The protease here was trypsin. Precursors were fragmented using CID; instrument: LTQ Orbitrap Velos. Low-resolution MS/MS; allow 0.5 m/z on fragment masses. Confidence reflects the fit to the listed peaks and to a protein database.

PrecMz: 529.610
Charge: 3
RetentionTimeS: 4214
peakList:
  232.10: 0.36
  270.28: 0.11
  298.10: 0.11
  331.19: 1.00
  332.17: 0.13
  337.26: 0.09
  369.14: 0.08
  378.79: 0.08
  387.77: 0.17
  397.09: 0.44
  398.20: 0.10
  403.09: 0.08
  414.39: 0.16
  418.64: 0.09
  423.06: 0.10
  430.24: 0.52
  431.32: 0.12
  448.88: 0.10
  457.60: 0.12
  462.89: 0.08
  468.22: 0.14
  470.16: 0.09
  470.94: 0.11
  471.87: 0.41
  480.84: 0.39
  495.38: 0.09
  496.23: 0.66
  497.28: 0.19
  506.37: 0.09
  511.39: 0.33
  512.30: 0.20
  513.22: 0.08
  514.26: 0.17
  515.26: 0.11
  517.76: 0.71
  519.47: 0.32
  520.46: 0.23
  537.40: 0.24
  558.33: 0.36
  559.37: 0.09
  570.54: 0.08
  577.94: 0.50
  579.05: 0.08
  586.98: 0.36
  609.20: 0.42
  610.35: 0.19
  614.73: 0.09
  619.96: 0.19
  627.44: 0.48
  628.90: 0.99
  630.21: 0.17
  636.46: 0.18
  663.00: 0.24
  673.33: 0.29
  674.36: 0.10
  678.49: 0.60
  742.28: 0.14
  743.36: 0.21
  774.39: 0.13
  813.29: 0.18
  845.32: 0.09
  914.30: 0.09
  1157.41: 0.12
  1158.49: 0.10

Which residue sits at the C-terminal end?
Arginine [R].

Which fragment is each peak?
y2 +GR = 232.10 | y3 +V = 331.19 | y4 +V = 430.24 | y5 +Q = 558.33 | y6 +D = 673.33 | y6²⁺ = 337.26 | y7 +T = 774.39 | y7²⁺ = 387.77 | y8 +A = 845.32 | y8²⁺ = 423.06 | y9²⁺ +D = 480.84 | y10²⁺ +I = 537.40 | y11²⁺ +V = 586.98 | y12²⁺ +V = 636.46 | b4 = 514.26 | b6 +ID = 742.28 | b7 +A = 813.29 | b11²⁺ = 628.90 | b12²⁺ +V = 678.49 | y7-H2O²⁺ = 378.79 | y8-H2O²⁺ = 414.39 | b2-H2O = 298.10 | b4-H2O = 496.23 | b8-H2O²⁺ = 448.88 | b9-H2O²⁺ = 506.37 | b11-H2O²⁺ = 619.96 | b5 or y12-H2O²⁺ = 627.44 | y4 iso1 = 431.32 | b4-H2O iso1 = 497.28 | y5 iso1 = 559.37 | y6 iso1 = 674.36

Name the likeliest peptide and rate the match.
EWVVIDATDQVVGR - 99%